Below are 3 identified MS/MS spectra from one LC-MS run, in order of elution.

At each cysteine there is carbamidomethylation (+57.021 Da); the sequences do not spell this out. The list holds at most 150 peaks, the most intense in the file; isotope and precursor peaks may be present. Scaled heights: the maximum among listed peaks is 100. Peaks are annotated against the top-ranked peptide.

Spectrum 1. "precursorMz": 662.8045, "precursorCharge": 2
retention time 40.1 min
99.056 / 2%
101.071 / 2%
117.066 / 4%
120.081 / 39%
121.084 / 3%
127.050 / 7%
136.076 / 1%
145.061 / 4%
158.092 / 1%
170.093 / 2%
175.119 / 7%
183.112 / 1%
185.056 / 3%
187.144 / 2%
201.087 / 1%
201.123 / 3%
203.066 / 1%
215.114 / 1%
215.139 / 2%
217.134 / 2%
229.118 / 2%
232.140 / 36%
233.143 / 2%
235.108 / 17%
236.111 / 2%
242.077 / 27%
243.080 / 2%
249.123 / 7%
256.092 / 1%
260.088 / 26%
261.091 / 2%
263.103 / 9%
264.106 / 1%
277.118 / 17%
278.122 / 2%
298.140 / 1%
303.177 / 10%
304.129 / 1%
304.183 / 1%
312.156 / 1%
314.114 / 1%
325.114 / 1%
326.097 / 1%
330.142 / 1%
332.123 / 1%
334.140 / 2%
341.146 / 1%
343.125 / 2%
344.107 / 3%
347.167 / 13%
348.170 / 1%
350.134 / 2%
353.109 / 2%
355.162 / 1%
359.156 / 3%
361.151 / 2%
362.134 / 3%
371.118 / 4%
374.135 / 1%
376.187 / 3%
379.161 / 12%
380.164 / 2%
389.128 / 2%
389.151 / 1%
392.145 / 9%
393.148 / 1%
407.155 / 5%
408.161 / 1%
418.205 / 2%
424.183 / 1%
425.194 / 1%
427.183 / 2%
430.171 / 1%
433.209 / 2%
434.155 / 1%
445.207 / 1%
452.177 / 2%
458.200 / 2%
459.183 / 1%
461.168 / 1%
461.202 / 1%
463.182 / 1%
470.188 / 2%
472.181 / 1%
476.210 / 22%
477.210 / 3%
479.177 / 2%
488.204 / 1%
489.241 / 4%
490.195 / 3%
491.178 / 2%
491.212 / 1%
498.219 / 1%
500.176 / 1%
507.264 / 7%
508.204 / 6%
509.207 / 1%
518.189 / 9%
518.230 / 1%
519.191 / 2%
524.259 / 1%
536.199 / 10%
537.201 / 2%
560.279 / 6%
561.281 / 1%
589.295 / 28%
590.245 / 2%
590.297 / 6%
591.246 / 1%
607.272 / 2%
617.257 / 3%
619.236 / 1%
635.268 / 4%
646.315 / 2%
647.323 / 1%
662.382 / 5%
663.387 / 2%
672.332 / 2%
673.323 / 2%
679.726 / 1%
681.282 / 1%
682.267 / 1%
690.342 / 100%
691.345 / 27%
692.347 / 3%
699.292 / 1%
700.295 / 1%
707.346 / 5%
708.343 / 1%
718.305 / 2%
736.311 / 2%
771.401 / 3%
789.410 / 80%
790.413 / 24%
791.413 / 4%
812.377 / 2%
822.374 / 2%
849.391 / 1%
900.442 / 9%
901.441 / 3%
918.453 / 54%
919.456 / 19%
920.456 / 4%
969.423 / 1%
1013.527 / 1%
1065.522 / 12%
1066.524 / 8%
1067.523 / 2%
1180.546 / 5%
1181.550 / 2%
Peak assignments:
- 690.34: y6
- 789.41: y7
- 918.45: y8
- 120.08: imm F
- 232.14: y2
- 589.30: y5
- 691.35: y6 isotope
- 242.08: b3-H2O
- 260.09: b3
- 790.41: y7 isotope
- 476.21: y4
- 919.46: y8 isotope
- 235.11: DF-CO internal
- 277.12: FE internal
- 347.17: y3
- 1065.52: y9
- 379.16: a4
- 536.20: b5
- 263.10: DF internal
- 392.15: DFE internal
- 900.44: y8-H2O
- 518.19: b5-H2O
- 1066.52: y9 isotope
- 127.05: b2-H2O
- 175.12: y1
- 249.12: FE-CO internal
- 590.30: y5 isotope
- 508.20: a5
- 407.16: b4
- 1180.55: y10
- 145.06: b2
- 791.41: y7 2nd isotope
- 117.07: a2
- 635.27: b6
- 920.46: y8 2nd isotope
- 376.19: FEV internal
- 901.44: y8-H2O isotope
- 692.35: y6 2nd isotope
- 617.26: b6-H2O
- 121.08: imm F isotope
- 185.06: SD-H2O internal
- 771.40: y7-H2O
- 201.12: VT internal
- 477.21: y4 isotope
- 537.20: b5 isotope
- 243.08: b3-H2O isotope
- 233.14: y2 isotope
- 380.16: a4 isotope
- 261.09: b3 isotope
- 1181.55: y10 isotope
- 350.13: SDF internal
- 607.27: a6
- 672.33: y6-H2O
- 187.14: TL-CO internal
- 278.12: FE internal isotope
- 1067.52: y9 2nd isotope
- 236.11: DF-CO internal isotope
- 458.20: y4-H2O
- 479.18: SDFE internal
- 519.19: b5-H2O isotope
- 718.31: b7-H2O
- 229.12: EV internal
- 215.14: TL internal
- 736.31: b7
- 491.21: DFEV internal
- 393.15: DFE internal isotope
- 509.21: a5 isotope
- 408.16: b4 isotope
- 158.09: y1-NH3
- 348.17: y3 isotope
- 330.14: y3-NH3
- 332.12: SDF-H2O internal
- 524.26: y9-H2O++
- 849.39: b8
- 374.14: DFE-H2O internal
- 264.11: DF internal isotope
- 459.18: y4-NH3
- 183.11: VT-H2O internal
- 203.07: SD internal
- 215.11: y2-NH3
Sequence: GSDFEVTLEDGR
Chance of being right: 99%
Runners-up: n/a
Modified residues: none; Explained intensity: 86%; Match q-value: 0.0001; Protein match: Trigger factor (tig, Q55511); Taxon: Synechocystis sp.

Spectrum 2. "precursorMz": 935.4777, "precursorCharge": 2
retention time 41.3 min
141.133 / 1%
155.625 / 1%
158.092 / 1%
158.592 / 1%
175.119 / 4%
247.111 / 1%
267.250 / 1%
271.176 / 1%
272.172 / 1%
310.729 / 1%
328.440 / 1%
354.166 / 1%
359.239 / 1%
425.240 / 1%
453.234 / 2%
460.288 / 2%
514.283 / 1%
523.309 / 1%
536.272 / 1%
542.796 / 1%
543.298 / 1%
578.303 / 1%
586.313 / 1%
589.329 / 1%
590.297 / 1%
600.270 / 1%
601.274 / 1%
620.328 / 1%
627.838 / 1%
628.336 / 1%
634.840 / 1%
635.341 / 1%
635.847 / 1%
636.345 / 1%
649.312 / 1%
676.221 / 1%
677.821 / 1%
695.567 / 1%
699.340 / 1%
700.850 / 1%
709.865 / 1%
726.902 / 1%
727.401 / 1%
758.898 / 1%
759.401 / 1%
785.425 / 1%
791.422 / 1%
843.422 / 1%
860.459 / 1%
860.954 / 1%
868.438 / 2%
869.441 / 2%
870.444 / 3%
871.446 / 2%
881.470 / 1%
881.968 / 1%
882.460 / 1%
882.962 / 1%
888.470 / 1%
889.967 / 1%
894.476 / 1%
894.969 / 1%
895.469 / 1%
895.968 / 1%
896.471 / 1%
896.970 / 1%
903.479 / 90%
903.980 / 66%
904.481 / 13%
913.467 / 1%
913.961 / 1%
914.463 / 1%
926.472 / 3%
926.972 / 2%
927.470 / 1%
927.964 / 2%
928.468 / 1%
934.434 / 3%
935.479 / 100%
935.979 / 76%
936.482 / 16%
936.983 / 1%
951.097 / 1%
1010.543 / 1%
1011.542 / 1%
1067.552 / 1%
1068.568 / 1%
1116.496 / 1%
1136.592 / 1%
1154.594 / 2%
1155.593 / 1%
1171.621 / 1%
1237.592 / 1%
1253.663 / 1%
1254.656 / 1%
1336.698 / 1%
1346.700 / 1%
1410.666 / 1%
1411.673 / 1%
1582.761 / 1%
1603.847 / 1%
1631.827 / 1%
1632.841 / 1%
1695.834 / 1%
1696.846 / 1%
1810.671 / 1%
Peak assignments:
- 935.48: prec++
- 903.48: prec-CH4SO++
- 935.98: prec++ isotope
- 903.98: prec-CH4SO++ isotope
- 936.48: prec++ 2nd isotope
- 904.48: prec-CH4SO++ 2nd isotope
- 175.12: y1
- 926.47: prec-H2O++
- 926.97: prec-H2O++ isotope
- 927.96: prec-H2O++ 3rd isotope
- 1154.59: y12-NH3
- 453.23: b4
- 460.29: y4
- 600.27: b5
- 758.90: y15++
- 1010.54: y10-NH3
- 1067.55: y11-NH3
- 726.90: y15-CH4SO++
- 354.17: b3
- 1695.83: b17
- 927.47: prec-H2O++ 2nd isotope
- 785.43: y7-NH3
- 542.80: y11++
- 536.27: b5-CH4SO
- 1410.67: b14
- 1155.59: y12-NH3 isotope
- 1696.85: b17 isotope
- 1253.66: y13-NH3
- 727.40: y15-CH4SO++ isotope
- 759.40: y15++ isotope
- 586.31: y12++
- 1411.67: b14 isotope
- 514.28: y10++
- 699.34: b6
- 359.24: y3
- 635.85: y13++
- 700.85: y14-NH3++
- 936.98: prec++ 3rd isotope
- 543.30: y11++ isotope
- 1254.66: y13-NH3 isotope
- 635.34: b6-CH4SO
- 1171.62: y12
- 1011.54: y10-NH3 isotope
- 636.35: y13++ isotope
- 1582.76: b16
- 158.09: y1-NH3
- 601.27: b5 isotope
- 589.33: y5
- 271.18: y2-NH3
- 425.24: a4
Sequence: [-17.0265]-QLEVM[+15.9949]VSGPGAGRETAIR
Chance of being right: 90%
Runners-up: n/a
Modified residues: cyclisation to pyroglutamate on the N-terminus and oxidation on M5; Explained intensity: 93%; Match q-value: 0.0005; Protein match: Small ribosomal subunit protein uS11 (rpsK, P73298); Taxon: Synechocystis sp.

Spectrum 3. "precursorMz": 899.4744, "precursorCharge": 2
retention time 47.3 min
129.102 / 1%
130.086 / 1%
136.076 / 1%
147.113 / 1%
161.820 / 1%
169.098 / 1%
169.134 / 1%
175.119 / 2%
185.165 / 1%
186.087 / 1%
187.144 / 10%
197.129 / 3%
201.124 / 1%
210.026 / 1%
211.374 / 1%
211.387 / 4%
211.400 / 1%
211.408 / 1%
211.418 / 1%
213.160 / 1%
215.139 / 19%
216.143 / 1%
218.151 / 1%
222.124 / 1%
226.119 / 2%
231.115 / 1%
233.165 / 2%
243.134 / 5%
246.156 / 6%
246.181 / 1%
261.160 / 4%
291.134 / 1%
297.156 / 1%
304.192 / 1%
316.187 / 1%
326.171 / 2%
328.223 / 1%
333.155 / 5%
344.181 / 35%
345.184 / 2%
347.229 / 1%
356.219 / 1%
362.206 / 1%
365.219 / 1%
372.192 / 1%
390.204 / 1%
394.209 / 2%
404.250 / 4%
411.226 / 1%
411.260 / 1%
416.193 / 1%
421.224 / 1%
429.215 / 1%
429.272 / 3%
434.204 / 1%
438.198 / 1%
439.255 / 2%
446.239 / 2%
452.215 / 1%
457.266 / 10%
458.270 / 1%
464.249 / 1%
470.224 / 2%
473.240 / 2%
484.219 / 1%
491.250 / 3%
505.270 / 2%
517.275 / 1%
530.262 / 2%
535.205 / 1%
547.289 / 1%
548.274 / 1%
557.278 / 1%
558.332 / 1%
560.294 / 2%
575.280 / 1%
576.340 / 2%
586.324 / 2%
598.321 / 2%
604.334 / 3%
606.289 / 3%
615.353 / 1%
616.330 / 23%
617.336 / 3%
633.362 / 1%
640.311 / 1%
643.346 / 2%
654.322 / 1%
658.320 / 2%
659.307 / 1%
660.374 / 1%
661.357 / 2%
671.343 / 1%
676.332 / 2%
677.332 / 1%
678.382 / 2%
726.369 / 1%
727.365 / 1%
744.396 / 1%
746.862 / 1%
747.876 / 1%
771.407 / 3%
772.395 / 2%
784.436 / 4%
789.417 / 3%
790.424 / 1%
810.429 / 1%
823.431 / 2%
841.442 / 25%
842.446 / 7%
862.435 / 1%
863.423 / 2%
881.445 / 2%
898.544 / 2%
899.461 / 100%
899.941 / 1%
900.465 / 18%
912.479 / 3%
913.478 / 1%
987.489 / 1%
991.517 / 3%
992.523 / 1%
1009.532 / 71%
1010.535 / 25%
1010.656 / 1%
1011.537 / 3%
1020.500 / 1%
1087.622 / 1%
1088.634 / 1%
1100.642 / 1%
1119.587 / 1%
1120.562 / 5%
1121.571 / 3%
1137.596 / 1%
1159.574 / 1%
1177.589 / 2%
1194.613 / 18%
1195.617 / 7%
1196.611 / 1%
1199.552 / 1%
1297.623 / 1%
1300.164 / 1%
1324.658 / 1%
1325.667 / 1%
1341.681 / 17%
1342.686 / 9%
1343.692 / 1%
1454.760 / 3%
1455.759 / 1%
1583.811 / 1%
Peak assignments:
- 1009.53: y10
- 344.18: b3
- 1010.54: y10 isotope
- 841.44: y8
- 616.33: y6
- 215.14: b2
- 1194.61: y12
- 1341.68: y13
- 187.14: a2
- 457.27: b4
- 1342.69: y13 isotope
- 1195.62: y12 isotope
- 842.45: y8 isotope
- 1120.56: y11-NH3
- 333.16: FGQ internal
- 243.13: LE internal
- 404.25: y4
- 261.16: IF internal
- 617.34: y6 isotope
- 912.48: y9
- 1454.76: y14
- 604.33: b5
- 991.52: y10-H2O
- 1121.57: y11-NH3 isotope
- 197.13: b2-H2O
- 1011.54: y10 2nd isotope
- 429.27: a4
- 789.42: b7
- 771.41: b7-H2O
- 606.29: PAPQPD internal
- 446.24: IFGQ internal
- 226.12: QP internal
- 345.18: b3 isotope
- 772.40: b7-NH3
- 823.43: y8-H2O
- 439.26: b4-H2O
- 394.21: QPAP internal
- 1177.59: y12-NH3
- 586.32: b5-H2O
- 233.17: IF-CO internal
- 576.34: a5
- 326.17: b3-H2O
- 598.32: y6-H2O
- 661.36: b6
- 643.35: b6-H2O
- 505.27: y10++
- 560.29: y11-H2O++
- 470.22: PDGTV internal
- 1324.66: y13-NH3
- 147.11: y1
- 744.40: y7
- 186.09: GQ internal
- 438.20: PQPD internal
- 129.10: y1-H2O
- 1196.61: y12 2nd isotope
- 216.14: b2 isotope
- 458.27: b4 isotope
- 1583.81: y15
- 246.18: y2
- 1455.76: y14 isotope
- 671.34: y13++
- 1343.69: y13 2nd isotope
- 390.20: EIF internal
- 130.09: y1-NH3
- 201.12: TV internal
- 992.52: y10-H2O isotope
- 347.23: y3
- 1119.59: y11-H2O
- 913.48: y9 isotope
- 372.19: EIF-H2O internal
- 1137.60: y11
- 316.19: a3
- 633.36: a6
- 297.16: QPA internal
- 421.22: y8++
- 1325.67: y13-NH3 isotope
- 169.10: PA internal
- 790.42: b7 isotope
- 356.22: LEI internal
Sequence: TLEIFGQPAPQPDGTVK
Chance of being right: 99%
Runners-up: n/a
Modified residues: none; Explained intensity: 67%; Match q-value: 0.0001; Protein match: Type I site-specific deoxyribonuclease chain R (sll8049, Q6ZE43); Taxon: Synechocystis sp.

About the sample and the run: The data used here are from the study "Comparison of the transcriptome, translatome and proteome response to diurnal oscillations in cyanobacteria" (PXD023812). Sample: Synechocystis sp. PCC 6803 substr. GT-I. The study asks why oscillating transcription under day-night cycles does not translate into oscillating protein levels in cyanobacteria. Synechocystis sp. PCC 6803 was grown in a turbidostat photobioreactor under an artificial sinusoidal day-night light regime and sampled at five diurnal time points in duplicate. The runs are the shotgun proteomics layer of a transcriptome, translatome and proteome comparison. Sample details: strain: PCC 6803 substrain GT-I; material: cells; medium: BG-11; setting: turbidostat photobioreactor, artificial day-night light regime, 7% CO2. Proteolysis: trypsin. Run on Q Exactive HF, fragmented with HCD.